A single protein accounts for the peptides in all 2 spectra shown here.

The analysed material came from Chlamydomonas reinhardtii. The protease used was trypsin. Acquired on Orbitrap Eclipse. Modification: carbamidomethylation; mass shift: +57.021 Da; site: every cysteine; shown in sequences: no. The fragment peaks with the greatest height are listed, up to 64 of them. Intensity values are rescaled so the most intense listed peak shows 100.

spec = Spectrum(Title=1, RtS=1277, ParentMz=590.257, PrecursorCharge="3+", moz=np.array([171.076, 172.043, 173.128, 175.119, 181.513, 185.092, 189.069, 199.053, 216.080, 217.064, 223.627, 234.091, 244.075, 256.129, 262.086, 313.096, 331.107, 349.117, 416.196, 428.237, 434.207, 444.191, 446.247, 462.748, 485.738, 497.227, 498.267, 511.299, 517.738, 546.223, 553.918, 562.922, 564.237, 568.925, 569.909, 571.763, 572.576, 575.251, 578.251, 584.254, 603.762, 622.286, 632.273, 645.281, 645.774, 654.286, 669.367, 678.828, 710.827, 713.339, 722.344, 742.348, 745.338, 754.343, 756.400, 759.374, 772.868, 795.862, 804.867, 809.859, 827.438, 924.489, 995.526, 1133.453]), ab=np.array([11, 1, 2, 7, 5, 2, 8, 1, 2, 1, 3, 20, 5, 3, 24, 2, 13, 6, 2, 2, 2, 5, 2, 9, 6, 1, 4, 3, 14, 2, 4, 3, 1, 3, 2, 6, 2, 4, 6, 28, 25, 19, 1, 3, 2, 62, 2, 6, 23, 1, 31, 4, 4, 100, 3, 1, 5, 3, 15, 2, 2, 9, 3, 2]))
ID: CTSITGDM[Oxidation]QPTDRDR - near certain, 99%
Labelled peaks: 175.119 is y1, 223.627 is y3^2+, 234.091 is a2, 244.075 is b2-18, 262.086 is b2, 331.107 is b3-18, 349.117 is b3, 428.237 is y3-18, 444.191 is b4-18, 446.247 is y3, 485.738 is y8-64^2+, 517.738 is y8^2+, 568.925 is precursor-64^3+, 571.763 is y10-64^2+, 575.251 is y9^2+, 584.254 is precursor-18^3+, 603.762 is y10^2+, 622.286 is y11-64^2+, 645.281 is y11-18^2+, 645.774 is y11-17^2+, 654.286 is y11^2+, 678.828 is y12-64^2+, 710.827 is y12^2+, 722.344 is y13-64^2+, 742.348 is y6-17, 745.338 is y13-18^2+, 754.343 is y13^2+, 759.374 is y6, 772.868 is y14-64^2+, 795.862 is y14-18^2+, 804.867 is y14^2+

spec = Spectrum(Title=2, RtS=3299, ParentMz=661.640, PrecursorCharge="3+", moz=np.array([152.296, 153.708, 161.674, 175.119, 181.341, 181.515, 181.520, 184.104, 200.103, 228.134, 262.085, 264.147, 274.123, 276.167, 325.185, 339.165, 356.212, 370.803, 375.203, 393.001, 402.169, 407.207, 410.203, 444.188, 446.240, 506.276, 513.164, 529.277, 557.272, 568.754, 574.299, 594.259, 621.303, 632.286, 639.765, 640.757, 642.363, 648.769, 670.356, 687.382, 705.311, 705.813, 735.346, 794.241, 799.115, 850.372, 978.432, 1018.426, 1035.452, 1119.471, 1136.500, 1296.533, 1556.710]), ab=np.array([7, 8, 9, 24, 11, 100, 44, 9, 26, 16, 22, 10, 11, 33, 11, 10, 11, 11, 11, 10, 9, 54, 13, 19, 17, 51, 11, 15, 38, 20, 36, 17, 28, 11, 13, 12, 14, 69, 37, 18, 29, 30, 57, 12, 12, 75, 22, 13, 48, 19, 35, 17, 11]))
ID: GAAFNLICTGQDNDVMTR - near certain, 99%
Labelled peaks: 175.119 is y1, 200.103 is b3, 228.134 is int NL, 262.085 is int CT, 274.123 is int IC, 276.167 is y2, 375.203 is int FNL, 407.207 is y3, 444.188 is b5-17, 446.240 is int AFNL, 506.276 is y4, 557.272 is b6-17, 568.754 is y10^2+, 574.299 is b6, 621.303 is y5, 639.765 is y11-18^2+, 648.769 is y11^2+, 670.356 is b7-17, 687.382 is b7, 705.311 is y12^2+, 705.813 is y12^2+ isotope, 735.346 is y6, 850.372 is y7, 978.432 is y8, 1018.426 is y9-17, 1035.452 is y9, 1119.471 is y10-17, 1136.500 is y10, 1296.533 is y11

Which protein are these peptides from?
RNA helicase (CHLRE_06g306850v5, A0A2K3DRJ8).

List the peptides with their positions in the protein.
CTSITGDMQPTDRDR (381-395), GAAFNLICTGQDNDVMTR (459-476).

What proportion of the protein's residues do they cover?
7% (33 of 504 residues).